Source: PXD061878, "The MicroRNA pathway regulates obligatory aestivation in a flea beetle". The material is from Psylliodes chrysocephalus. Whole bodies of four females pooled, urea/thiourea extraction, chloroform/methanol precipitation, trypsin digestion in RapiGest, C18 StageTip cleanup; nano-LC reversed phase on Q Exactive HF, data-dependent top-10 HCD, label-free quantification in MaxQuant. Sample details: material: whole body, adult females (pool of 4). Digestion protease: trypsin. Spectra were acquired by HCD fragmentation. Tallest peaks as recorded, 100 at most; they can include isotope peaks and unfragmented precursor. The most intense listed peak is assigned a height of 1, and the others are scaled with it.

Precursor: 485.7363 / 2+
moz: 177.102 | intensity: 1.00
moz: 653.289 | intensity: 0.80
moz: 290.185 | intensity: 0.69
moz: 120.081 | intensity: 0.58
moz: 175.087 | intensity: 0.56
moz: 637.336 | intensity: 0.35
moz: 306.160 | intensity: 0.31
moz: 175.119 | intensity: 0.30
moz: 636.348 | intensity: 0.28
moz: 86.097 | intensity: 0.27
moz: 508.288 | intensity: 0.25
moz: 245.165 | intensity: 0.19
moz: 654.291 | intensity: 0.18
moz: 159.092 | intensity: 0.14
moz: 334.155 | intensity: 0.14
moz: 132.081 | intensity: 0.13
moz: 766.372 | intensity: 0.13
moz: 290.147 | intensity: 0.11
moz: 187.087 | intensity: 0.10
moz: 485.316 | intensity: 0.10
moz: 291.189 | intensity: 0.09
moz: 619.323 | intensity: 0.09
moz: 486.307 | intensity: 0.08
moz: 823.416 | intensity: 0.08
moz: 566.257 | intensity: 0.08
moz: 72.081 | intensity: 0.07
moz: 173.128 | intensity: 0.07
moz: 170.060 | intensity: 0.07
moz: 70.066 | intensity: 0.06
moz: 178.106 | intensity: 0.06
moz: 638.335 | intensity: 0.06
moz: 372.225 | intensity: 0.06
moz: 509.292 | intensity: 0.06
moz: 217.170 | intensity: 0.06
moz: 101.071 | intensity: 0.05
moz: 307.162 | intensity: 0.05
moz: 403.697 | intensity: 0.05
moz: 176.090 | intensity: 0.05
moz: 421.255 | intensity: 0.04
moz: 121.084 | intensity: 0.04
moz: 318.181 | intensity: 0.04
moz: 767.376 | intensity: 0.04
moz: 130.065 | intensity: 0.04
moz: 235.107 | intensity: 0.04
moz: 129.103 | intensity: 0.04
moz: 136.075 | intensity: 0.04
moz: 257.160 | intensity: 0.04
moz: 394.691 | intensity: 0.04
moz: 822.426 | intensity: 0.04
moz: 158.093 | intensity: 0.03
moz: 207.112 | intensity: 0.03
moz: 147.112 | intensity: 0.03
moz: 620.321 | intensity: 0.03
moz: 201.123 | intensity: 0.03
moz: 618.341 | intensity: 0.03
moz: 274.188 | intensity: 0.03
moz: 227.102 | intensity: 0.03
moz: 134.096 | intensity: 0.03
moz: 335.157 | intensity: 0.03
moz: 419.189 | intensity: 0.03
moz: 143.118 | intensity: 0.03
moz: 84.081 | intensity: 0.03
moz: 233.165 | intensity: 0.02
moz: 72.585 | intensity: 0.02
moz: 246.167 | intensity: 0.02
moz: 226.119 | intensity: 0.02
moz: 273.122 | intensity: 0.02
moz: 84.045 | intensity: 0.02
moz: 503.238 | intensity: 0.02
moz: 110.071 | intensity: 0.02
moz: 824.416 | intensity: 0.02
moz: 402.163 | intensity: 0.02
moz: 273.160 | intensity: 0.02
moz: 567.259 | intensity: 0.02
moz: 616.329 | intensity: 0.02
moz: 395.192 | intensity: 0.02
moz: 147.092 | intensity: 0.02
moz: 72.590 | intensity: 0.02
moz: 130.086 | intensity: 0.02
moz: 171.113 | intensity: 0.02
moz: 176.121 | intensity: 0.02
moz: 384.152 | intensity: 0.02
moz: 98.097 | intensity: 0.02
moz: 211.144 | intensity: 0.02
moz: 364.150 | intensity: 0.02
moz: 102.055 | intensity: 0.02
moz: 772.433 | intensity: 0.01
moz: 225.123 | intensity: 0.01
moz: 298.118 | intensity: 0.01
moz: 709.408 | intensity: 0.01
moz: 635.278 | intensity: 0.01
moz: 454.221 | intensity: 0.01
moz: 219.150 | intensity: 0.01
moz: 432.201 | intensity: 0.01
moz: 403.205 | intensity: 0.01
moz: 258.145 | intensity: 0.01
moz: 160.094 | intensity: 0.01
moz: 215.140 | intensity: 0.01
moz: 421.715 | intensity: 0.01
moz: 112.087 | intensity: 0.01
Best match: (+57.02)-FISFEDR
Estimated confidence: fairly confident
Formula: C44H63N11O14
Monoisotopic mass: 969.4556 Da
Error: +2.5 ppm
Explained intensity: 52%
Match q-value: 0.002
Protein: Four and a half LIM domains protein 2 (PSYICH_LOCUS9701, A0A9P0GF47)
Organism: Psylliodes chrysocephalus
Peak assignments:
84.045  imm E-H2O
86.097  imm L/I
102.055  imm E
112.087  imm R-NH3
120.081  imm F
121.084  imm F 13C
158.093  y1-NH3
173.128  internal IS-CO
175.119  y1
176.121  y1 13C
177.102  a1
178.106  a1 13C
201.123  internal IS
207.112  internal SF-CO
235.107  internal SF
273.122  y2-NH3
290.147  y2
290.185  a2
291.189  a2 13C
318.181  b2
364.150  internal SFE
402.163  y3-NH3
419.189  y3
566.257  y4
567.259  y4 13C
635.278  y5-H2O
653.289  y5
654.291  y5 13C
766.372  y6
767.376  y6 13C